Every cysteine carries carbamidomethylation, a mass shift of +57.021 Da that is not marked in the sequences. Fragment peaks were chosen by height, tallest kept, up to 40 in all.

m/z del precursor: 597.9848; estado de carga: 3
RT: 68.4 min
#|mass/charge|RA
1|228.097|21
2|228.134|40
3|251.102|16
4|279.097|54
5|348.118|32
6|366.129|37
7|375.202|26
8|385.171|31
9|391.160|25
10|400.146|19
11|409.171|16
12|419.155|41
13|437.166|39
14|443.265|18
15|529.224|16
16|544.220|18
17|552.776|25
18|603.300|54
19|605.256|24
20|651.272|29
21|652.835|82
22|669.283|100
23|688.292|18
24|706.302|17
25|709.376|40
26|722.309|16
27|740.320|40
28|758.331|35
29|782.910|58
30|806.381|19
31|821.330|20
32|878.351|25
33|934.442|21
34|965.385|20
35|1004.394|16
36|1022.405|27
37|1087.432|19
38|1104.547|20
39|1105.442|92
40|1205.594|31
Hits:
* LNFIVTGLQDIDKCR (very strong)
Elemental formula: C78H130N22O24S
Precursor error: -1.3 ppm
Bond coverage: 7 of 14
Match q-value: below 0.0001
Precursor neutral mass: 1790.933 Da
Order not fixed by the main ion series: L1-N2, G7-L8, D10-R15
Assigned peaks: 228.134 -> b2; 375.202 -> b3; 552.776 -> y9^2+; 603.300 -> y10^2+; 652.835 -> y11^2+; 709.376 -> y12^2+; 782.910 -> y13^2+; 806.381 -> y6; 934.442 -> y7; 1104.547 -> y9; 1205.594 -> y10

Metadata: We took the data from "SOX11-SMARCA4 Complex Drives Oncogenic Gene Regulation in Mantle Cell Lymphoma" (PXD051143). Organism(s): Homo sapiens. Sample conditions: strain: JVM2; material: nuclear protein extract; genotype: BioID2-SOX11 fusion; treatment: doxycycline 0.1 ug/mL and biotin 50 uM; time: 24 h; extract: streptavidin pull-down of biotinylated proteins. Protease: trypsin. Precursors were fragmented using HCD; instrument: Orbitrap Fusion Lumos.